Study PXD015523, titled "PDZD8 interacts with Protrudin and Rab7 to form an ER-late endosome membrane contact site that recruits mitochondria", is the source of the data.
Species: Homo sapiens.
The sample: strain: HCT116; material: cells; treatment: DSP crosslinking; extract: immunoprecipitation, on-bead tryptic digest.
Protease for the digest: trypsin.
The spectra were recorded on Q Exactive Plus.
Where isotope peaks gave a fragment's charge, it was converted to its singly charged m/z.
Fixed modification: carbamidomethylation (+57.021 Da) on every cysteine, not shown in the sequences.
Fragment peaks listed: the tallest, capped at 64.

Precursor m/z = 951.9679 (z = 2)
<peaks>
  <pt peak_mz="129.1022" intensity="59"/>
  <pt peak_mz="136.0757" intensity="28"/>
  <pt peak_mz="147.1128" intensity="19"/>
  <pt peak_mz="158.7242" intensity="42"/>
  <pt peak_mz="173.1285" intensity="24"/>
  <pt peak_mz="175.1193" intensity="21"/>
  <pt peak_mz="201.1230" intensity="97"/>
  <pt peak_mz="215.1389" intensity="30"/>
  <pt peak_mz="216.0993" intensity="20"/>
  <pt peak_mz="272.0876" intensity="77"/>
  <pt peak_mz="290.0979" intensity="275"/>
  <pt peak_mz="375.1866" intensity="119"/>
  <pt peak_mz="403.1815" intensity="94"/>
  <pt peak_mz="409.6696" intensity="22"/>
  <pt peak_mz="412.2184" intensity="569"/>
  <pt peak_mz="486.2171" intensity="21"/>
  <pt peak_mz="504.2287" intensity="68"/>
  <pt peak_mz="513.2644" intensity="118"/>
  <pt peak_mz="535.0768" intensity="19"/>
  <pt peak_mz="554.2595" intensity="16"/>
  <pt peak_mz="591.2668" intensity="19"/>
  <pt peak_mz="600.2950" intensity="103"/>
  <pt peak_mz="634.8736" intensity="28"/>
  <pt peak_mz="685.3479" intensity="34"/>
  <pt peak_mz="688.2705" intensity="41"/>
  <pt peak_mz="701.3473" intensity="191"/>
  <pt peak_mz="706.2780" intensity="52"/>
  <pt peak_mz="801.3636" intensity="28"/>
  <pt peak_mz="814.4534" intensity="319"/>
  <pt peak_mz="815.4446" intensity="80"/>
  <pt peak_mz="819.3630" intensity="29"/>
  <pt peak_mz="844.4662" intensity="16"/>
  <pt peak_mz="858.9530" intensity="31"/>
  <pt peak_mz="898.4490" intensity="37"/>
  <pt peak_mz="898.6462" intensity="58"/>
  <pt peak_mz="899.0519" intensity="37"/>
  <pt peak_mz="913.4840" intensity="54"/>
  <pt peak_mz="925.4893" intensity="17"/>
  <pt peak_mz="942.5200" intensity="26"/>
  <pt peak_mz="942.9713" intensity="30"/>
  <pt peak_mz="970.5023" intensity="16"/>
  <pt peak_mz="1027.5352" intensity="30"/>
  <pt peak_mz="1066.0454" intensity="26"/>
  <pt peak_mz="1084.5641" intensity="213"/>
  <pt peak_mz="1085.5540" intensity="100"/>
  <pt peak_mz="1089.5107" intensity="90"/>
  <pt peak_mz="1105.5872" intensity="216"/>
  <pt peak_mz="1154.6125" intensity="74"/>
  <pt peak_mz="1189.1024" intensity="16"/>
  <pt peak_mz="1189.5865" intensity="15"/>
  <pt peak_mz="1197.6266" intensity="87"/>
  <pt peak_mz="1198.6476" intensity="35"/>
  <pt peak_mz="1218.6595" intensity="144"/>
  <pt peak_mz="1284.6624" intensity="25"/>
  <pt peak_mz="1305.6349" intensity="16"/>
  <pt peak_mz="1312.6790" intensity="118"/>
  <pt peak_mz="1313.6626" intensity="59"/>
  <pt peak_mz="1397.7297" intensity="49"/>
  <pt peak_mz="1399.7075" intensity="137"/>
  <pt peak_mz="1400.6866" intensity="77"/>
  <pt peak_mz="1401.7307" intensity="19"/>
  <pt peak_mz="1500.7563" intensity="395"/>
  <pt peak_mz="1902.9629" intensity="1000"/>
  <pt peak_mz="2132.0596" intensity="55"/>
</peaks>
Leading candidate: SSDITSDLGNVLTSTPN[Ammonia-loss]AK
Confidence in the match: uncertain, 55%
Also possible: none found
Peak identities: 129.1022 y1-18, 147.1128 y1, 201.1230 y2-17, 215.1389 int(IT), 272.0876 b3-18, 290.0979 b3, 375.1866 a4, 403.1815 b4, 412.2184 y4, 486.2171 b5-18, 504.2287 b5, 513.2644 y5, 591.2668 b6, 600.2950 y6, 688.2705 b7-18, 701.3473 y7, 706.2780 b7, 801.3636 b8-18, 819.3630 b8, 913.4840 y9, 942.9713 precursor-18(2+), 1027.5352 y10, 1084.5641 y11, 1089.5107 b11, 1197.6266 y12, 1312.6790 y13, 1399.7075 y14, 1500.7563 y15